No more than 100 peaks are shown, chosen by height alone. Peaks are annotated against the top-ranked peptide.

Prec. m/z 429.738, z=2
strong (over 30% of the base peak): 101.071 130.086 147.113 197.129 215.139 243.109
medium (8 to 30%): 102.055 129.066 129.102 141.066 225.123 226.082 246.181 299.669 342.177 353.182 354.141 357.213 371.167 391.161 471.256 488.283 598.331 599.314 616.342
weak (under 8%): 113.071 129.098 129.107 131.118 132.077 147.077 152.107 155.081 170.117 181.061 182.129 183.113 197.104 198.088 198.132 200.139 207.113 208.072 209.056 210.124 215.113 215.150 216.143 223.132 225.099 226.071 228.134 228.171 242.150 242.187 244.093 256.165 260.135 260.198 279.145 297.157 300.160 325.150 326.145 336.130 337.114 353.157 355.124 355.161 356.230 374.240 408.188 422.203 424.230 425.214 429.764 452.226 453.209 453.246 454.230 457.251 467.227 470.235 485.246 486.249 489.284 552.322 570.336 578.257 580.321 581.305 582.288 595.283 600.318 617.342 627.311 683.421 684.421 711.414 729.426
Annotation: 215.139 -> a2, 147.113 -> y1, 101.071 -> Q immonium, 130.086 -> y1-17, 599.314 -> y5-17, 129.102 -> y1-18, 488.283 -> y4, 225.123 -> b2-18, 246.181 -> y2, 357.213 -> y3-17, 616.342 -> y5, 353.182 -> b3-18, 471.256 -> y4-17, 371.167 -> internal QNQ, 102.055 -> a1, 342.177 -> internal NQV, 374.240 -> y3, 356.230 -> y3-18, 228.171 -> y2-18, 470.235 -> internal QNQV, 600.318 -> y5-17 isotope, 489.284 -> y4 isotope, 467.227 -> b4-18, 595.283 -> b5-18, 216.143 -> a2 isotope, 729.426 -> y6, 300.160 -> y5-17^2, 617.342 -> y5 isotope
Best hit: ELQNQVK
Chance of being right: 0.99
Modified residues: none | Chemical formula: C36H63N11O13 | Monoisotopic mass: 857.4607 Da | Taxon: Mus musculus | Order not fixed by the main ion series: none

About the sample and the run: Taxonomy: Mus musculus. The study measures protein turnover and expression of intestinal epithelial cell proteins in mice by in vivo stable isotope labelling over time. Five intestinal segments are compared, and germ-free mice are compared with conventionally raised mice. Conditions of this sample: fraction: SAX fraction pH 11. enzyme=trypsin. Fragmentation: HCD.